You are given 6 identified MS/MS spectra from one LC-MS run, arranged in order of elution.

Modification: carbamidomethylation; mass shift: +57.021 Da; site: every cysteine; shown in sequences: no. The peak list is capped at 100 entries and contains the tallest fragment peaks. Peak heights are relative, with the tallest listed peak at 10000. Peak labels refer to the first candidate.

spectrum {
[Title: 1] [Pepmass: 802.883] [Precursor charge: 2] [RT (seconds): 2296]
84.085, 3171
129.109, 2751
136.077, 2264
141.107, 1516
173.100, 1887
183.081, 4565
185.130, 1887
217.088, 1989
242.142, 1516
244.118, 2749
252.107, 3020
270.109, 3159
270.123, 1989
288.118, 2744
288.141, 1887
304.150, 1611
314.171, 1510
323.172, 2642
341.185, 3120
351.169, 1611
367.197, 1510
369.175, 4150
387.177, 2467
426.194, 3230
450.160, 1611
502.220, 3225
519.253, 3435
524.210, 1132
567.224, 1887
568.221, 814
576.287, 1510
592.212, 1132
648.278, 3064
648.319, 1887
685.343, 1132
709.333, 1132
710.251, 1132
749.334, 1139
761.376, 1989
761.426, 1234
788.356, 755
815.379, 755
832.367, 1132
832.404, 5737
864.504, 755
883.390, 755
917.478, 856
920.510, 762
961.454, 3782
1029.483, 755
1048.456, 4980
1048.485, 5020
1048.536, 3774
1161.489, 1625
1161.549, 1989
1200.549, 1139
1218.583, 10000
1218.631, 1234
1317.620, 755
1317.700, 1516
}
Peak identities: 304.150 y2, 519.253 y4, 648.278 y5, 761.376 y6, 832.404 y7, 961.454 y8, 1048.485 y9, 1161.549 y10, 1218.583 y11, 1317.700 y12, 288.118 b3, 387.177 b4, 1200.549 b12, 502.220 y4-NH3, 815.379 y7-NH3, 183.081 b2-H2O, 270.109 b3-H2O, 369.175 b4-H2O, 426.194 b5-H2O, 185.130 internal AI, 314.171 internal EAI, 129.109 immonium R
Top hit: EASVGLSEAIENTER
ID confidence: 0.99
Matched intensity: 52%
Backbone bonds with an ion: 11 of 14
Residues the ladder does not order: E1-S3, E14-R15

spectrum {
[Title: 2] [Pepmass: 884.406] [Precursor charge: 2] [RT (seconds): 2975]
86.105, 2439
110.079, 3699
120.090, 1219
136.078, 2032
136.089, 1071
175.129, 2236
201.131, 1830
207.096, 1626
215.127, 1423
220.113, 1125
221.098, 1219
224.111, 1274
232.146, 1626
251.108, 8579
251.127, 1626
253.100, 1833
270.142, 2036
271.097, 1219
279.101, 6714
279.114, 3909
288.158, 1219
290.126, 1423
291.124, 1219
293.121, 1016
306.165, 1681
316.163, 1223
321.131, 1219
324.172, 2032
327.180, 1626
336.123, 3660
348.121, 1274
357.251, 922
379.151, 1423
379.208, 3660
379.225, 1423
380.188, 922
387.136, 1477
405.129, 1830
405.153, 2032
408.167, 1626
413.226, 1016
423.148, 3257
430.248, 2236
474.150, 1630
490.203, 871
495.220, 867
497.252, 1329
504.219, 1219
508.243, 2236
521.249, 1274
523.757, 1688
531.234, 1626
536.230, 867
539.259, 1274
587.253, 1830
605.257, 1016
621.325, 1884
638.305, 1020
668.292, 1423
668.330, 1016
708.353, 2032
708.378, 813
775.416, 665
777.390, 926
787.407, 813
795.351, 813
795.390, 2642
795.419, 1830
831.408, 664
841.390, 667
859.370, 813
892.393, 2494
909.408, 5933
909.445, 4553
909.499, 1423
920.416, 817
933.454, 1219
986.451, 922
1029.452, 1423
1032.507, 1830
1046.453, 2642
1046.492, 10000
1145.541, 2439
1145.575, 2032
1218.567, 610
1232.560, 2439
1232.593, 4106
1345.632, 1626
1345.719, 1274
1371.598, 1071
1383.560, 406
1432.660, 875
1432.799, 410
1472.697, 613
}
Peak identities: 232.146 y2, 379.208 y3, 508.243 y4, 621.325 y5, 708.378 y6, 795.390 y7, 909.445 y8, 1046.492 y9, 523.757 y9(2+), 1145.575 y10, 1232.593 y11, 1345.719 y12, 279.101 b2, 336.123 b3, 423.148 b4, 536.230 b5, 859.370 b8, 777.390 y7-H2O, 892.393 y8-NH3, 1029.452 y9-NH3, 708.353 y13-NH3(2+), 1472.697 y14-NH3, 405.129 b4-H2O, 605.257 b6-H2O, 841.390 b8-H2O, 1371.598 b13-H2O, 251.108 a2, 831.408 a8, 270.142 internal SLS-H2O, 288.158 internal SLS, 324.172 internal SVH, 136.078 immonium Y
Top hit: DYGSLSVHNSSIEFGR
ID confidence: 0.99
Matched intensity: 46%
Backbone bonds with an ion: 13 of 15
Residues the ladder does not order: D1-Y2, G15-R16

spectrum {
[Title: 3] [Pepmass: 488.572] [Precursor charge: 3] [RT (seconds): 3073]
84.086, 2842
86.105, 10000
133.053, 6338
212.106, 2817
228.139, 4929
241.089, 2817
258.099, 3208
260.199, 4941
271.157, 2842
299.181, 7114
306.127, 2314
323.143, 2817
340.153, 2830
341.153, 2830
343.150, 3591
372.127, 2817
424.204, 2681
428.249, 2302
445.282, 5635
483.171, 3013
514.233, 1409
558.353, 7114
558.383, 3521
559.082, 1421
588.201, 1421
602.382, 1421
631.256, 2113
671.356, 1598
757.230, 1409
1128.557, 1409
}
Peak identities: 260.199 y2, 445.282 y4, 558.353 y5, 258.099 b2, 428.249 y4-NH3, 241.089 b2-NH3, 341.153 b3-H2O
Top hit: EQTCCNIINALK
ID confidence: 0.90
Matched intensity: 28%
Backbone bonds with an ion: 4 of 11
Residues the ladder does not order: E1-Q2, T3-I7, N9-A10, L11-K12

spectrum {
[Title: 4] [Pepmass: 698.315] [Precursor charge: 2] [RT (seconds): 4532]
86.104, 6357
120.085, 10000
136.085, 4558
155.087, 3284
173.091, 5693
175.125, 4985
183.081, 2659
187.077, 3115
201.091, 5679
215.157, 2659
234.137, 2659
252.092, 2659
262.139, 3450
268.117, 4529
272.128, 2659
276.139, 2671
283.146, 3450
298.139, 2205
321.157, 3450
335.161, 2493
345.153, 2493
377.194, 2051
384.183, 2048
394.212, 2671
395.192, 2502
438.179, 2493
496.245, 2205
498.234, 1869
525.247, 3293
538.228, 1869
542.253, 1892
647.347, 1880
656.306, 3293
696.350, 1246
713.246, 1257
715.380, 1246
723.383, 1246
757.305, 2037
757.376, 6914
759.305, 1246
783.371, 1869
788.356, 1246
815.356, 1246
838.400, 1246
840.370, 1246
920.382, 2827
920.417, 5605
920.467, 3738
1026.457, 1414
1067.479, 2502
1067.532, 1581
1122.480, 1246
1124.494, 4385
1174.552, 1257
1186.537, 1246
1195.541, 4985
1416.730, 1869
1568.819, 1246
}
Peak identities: 175.125 y1, 395.192 y3, 542.253 y4, 656.306 y5, 757.376 y6, 920.417 y7, 1067.479 y8, 1124.494 y9, 1195.541 y10, 201.091 b2, 272.128 b3, 321.157 y2-NH3, 377.194 y3-H2O, 525.247 y4-NH3, 183.081 b2-H2O, 173.091 a2
Top hit: AEAGFYTNFGYR
ID confidence: 0.99
Matched intensity: 38%
Backbone bonds with an ion: 9 of 11
Residues the ladder does not order: A1-E2, G10-Y11

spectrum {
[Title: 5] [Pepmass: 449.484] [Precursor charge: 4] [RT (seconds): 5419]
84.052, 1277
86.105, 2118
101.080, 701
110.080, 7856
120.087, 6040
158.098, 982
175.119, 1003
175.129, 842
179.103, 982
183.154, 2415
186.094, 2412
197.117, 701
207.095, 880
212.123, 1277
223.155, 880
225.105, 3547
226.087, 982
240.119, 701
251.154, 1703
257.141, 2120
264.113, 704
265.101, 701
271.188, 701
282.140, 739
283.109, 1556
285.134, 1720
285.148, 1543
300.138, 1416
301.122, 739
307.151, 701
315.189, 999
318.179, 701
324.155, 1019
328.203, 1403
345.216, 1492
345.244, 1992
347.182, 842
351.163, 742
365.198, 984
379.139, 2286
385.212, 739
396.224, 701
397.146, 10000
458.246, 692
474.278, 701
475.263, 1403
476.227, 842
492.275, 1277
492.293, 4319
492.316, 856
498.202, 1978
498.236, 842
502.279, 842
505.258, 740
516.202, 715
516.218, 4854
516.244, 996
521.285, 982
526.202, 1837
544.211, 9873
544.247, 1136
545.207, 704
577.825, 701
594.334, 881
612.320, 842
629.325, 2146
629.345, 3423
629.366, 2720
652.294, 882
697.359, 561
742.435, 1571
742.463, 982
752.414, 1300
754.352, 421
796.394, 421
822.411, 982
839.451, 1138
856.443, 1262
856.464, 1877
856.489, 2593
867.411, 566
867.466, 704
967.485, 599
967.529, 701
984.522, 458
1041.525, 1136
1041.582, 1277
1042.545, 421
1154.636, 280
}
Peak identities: 175.119 y1, 345.216 y3, 492.293 y4, 629.345 y5, 315.189 y5(2+), 742.435 y6, 856.489 y7, 984.522 y8, 1041.582 y9, 521.285 y9(2+), 1154.636 y10, 577.825 y10(2+), 505.258 y13(3+), 225.105 b2, 397.146 b4, 544.211 b5, 754.352 b7, 652.294 b12(2+), 158.098 y1-NH3, 328.203 y3-NH3, 474.278 y4-H2O, 475.263 y4-NH3, 612.320 y5-NH3, 839.451 y7-NH3, 967.529 y8-NH3, 207.095 b2-H2O, 264.113 b3-H2O, 379.139 b4-H2O, 526.202 b5-H2O, 516.218 a5, 223.155 internal LH-CO, 251.154 internal LH, 257.141 internal HF-CO, 285.134 internal HF, 318.179 internal FGI, 365.198 internal NLH, 396.224 internal PLGQ, 545.207 b5+i
Top hit: HSGDFPLGQNLHFGIR
ID confidence: 0.99
Matched intensity: 51%
Backbone bonds with an ion: 13 of 15
Residues the ladder does not order: H1-S2, G14-I15

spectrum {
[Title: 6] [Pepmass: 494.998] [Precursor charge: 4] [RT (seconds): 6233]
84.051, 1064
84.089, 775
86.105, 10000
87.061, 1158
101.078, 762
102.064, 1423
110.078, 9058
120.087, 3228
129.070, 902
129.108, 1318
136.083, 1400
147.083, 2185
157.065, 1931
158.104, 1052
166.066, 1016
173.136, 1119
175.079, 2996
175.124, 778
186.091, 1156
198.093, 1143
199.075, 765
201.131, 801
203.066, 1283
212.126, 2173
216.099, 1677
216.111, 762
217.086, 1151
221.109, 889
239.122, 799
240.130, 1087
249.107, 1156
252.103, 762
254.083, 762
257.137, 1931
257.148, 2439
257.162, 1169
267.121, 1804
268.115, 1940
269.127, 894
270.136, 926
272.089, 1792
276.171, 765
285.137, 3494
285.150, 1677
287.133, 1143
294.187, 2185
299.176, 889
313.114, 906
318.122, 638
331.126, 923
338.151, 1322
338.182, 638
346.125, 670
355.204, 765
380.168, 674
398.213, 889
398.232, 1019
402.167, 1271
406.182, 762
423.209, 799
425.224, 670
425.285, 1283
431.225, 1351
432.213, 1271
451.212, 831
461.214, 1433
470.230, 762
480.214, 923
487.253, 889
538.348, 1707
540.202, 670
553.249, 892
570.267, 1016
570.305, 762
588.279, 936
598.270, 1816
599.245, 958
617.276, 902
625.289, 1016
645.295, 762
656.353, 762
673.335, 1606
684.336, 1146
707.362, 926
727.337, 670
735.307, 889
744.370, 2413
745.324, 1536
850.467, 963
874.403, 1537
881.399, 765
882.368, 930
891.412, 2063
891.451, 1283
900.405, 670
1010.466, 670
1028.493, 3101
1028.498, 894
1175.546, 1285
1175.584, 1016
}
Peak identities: 294.187 y2, 431.225 y3, 673.335 y5, 744.370 y6, 891.451 y7, 1028.498 y8, 1175.584 y9, 588.279 y9(2+), 423.209 y14(4+), 201.131 b2, 617.276 b11(2+), 276.171 y2-H2O, 727.337 y6-NH3, 874.403 y7-NH3, 270.136 b3-H2O
Top hit: ISSDTNALFHFANQHFK
ID confidence: 0.90
Matched intensity: 13%
Backbone bonds with an ion: 9 of 16
Residues the ladder does not order: I1-S2, D4-L8, N13-Q14, F16-K17

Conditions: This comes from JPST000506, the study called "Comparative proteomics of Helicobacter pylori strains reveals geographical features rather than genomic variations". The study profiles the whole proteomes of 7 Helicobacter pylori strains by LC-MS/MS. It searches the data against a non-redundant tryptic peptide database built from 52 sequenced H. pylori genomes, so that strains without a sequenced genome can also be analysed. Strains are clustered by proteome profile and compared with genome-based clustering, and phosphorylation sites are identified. Sample conditions: organism: Helicobacter pylori. Peptides were produced with trypsin as the protease.